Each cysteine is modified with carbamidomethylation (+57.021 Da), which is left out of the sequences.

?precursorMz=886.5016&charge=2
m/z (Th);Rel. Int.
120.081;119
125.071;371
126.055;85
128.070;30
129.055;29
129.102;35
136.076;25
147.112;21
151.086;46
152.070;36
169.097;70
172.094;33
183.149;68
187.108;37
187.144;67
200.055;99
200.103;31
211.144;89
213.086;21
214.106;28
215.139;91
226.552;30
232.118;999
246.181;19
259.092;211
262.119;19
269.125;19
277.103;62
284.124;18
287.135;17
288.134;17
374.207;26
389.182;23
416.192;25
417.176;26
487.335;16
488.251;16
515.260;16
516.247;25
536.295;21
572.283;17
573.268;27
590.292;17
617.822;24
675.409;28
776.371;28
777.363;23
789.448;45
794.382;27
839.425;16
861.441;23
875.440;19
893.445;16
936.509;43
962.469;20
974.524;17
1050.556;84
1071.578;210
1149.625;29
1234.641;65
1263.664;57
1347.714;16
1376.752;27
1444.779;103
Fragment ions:
ion	m/z
y7	861.441
y8	974.524
y9	1071.578
y9^2+	536.295
y10	1234.641
y10^2+	617.822
y11	1347.714
y12	1444.779
b2	215.139
a2	187.144
immonium Y	136.076
Top candidate: TILPIYPLTENLTQR (0.99)
Modifications: none | Elemental formula: C81H134N20O24 | Monoisotopic mass: 1770.9880 Da | Mass error: +0.4 ppm | Intensity explained: 16% | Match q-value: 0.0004 | From protein: ATP-dependent DNA helicase RecG (Ferpe_1277, H9UCW4) | Observed mass: 1770.989 Da | Residues the ladder does not order: T1-I2, T9-R15

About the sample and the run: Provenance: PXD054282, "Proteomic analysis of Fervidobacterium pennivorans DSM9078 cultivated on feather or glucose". Sample source (organism): Fervidobacterium pennivorans DSM 9078. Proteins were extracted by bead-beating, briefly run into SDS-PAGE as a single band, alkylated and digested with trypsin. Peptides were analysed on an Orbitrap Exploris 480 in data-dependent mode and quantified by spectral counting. Recorded for this sample: strain: DSM 9078; genome: CP003260. Cleavage enzyme: trypsin. The mass spectrometer used for acquisition was Orbitrap Exploris 480.